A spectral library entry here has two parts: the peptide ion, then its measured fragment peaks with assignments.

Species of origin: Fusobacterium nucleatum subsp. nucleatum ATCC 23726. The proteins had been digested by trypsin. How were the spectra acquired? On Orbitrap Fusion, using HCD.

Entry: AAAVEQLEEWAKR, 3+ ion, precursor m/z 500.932
* 129.066 : 106
* 129.102 : 333
* 136.076 : 91
* 143.081 : 999 (b2)
* 143.118 : 677 (internal-AV-CO)
* 147.112 : 140
* 169.097 : 176
* 171.113 : 436 (internal-AV)
* 173.422 : 154
* 173.460 : 258
* 175.119 : 463 (y1)
* 197.129 : 123
* 201.124 : 170 (internal-VE-CO)
* 214.119 : 450 (b3)
* 229.118 : 115 (internal-VE)
* 240.099 : 303 (internal-EQ-H2O)
* 242.151 : 114 (internal-QL)
* 243.133 : 116 (internal-LE)
* 258.109 : 277 (internal-EQ)
* 300.163 : 95
* 303.216 : 119 (y2)
* 317.181 : 93
* 325.187 : 83
* 353.184 : 175
* 357.176 : 119 (internal-VEQ)
* 363.144 : 90
* 371.184 : 86
* 374.253 : 266 (y3)
* 466.248 : 212 (y7(2+))
* 466.755 : 93
* 482.234 : 116
* 484.232 : 79
* 521.282 : 225 (y8-H2O(2+))
* 521.774 : 423 (y8-NH3(2+))
* 530.285 : 137 (y8(2+))
* 530.780 : 86
* 543.292 : 88
* 560.332 : 440 (y4)
* 577.293 : 211
* 577.787 : 102
* 585.804 : 441 (y9-H2O(2+))
* 594.811 : 291 (y9(2+))
* 595.304 : 199
* 644.332 : 168 (y10(2+))
* 645.361 : 80
* 671.351 : 92 (y5-H2O)
* 678.321 : 137
* 679.859 : 129 (y11(2+))
* 680.350 : 99
* 689.376 : 515 (y5)
* 697.398 : 93
* 715.358 : 110
* 716.375 : 93
* 810.477 : 81
* 818.420 : 845 (y6)
* 828.426 : 93
* 931.500 : 834 (y7)
* 933.518 : 103
* 1041.516 : 78
* 1042.530 : 180 (y8-NH3)
* 1043.560 : 80
* 1059.554 : 310 (y8)
* 1188.612 : 304 (y9)
* 1190.635 : 92
ID confidence: very high

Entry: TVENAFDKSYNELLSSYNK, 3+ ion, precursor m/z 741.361
* 173.129 : 999 (a2)
* 173.454 : 110
* 186.087 : 27
* 201.124 : 277 (b2)
* 226.081 : 50
* 226.122 : 68
* 243.145 : 32
* 244.091 : 54
* 244.132 : 82 (y2-NH3)
* 261.157 : 174 (y2)
* 278.115 : 32 (internal-YN)
* 297.121 : 63 (internal-ENA-H2O)
* 315.135 : 78 (internal-ENA)
* 330.168 : 45 (b3)
* 357.181 : 27 (internal-NEL)
* 399.179 : 43
* 424.224 : 94 (y3)
* 494.214 : 30
* 511.256 : 150 (y4)
* 515.253 : 36 (b5)
* 577.244 : 30
* 580.275 : 27 (y5-H2O)
* 598.290 : 325 (y5)
* 600.286 : 30
* 620.312 : 52
* 621.306 : 27
* 622.296 : 27
* 706.384 : 45
* 711.376 : 252 (y6)
* 719.370 : 52
* 720.358 : 64
* 723.376 : 39 (y12(2+))
* 737.309 : 31
* 746.463 : 46
* 774.365 : 37
* 791.390 : 36
* 792.378 : 28
* 824.463 : 112 (y7)
* 826.448 : 39
* 853.488 : 29
* 854.463 : 59
* 854.912 : 32
* 866.441 : 53
* 889.973 : 27
* 890.445 : 52
* 938.438 : 34 (y16-NH3(2+))
* 946.970 : 30 (y16(2+))
* 947.472 : 46 (y16(2+)+i)
* 953.502 : 69 (y8)
* 1002.485 : 49 (y17-H2O(2+))
* 1002.980 : 70 (y17-NH3(2+))
* 1003.515 : 64
* 1011.483 : 73 (y17(2+))
* 1067.544 : 79 (y9)
* 1069.506 : 49
* 1198.543 : 33
* 1230.620 : 61 (y10)
* 1240.633 : 39
* 1241.661 : 40
* 1268.599 : 30
* 1317.653 : 124 (y11)
* 1445.748 : 32 (y12)
* 1560.800 : 28 (y13)
* 1561.778 : 30
ID confidence: very high